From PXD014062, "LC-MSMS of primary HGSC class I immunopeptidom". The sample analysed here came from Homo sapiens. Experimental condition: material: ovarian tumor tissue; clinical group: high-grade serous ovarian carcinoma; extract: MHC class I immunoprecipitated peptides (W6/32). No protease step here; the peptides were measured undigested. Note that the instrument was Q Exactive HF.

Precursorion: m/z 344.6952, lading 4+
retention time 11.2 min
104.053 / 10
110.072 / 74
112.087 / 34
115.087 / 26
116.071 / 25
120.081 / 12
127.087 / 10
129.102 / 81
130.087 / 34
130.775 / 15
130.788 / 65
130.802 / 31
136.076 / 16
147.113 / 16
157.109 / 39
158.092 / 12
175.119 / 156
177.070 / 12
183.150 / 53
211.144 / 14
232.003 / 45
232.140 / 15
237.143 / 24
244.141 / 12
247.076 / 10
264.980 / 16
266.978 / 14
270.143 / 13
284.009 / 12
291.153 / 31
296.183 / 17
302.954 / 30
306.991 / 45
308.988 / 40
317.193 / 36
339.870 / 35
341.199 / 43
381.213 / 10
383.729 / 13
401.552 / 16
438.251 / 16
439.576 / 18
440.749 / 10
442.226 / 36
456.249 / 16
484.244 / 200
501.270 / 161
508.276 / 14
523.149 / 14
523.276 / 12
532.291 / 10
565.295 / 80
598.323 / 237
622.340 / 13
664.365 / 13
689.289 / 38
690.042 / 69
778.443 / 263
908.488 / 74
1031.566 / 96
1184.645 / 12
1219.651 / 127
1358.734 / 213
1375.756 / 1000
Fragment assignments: y1 = 175.12, y6++ = 341.20, y7 = 778.44, y8++ = 438.25, y11 = 1219.65, b2++ = 157.11, b4 = 501.27, b5 = 598.32, b9 = 908.49, b10++ = 523.28, y1-NH3 = 158.09, y4-NH3 = 508.28, y5-NH3 = 565.30, y6-NH3 = 664.37, y7-NH3++ = 381.21, b2-NH3 = 296.18, b4-NH3 = 484.24, b5-NH3++ = 291.15, precursor = 1375.76, internal RMGP = 442.23, Imm-M = 104.05, Imm-H = 110.07, Imm-R-NH3 = 112.09
Rank 1: RRMGPPVGGHRR
Confidence in the match: high, 99%
Modifications: none | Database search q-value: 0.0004 | From protein: Heterogeneous nuclear ribonucleoprotein L (HNRNPL, P14866)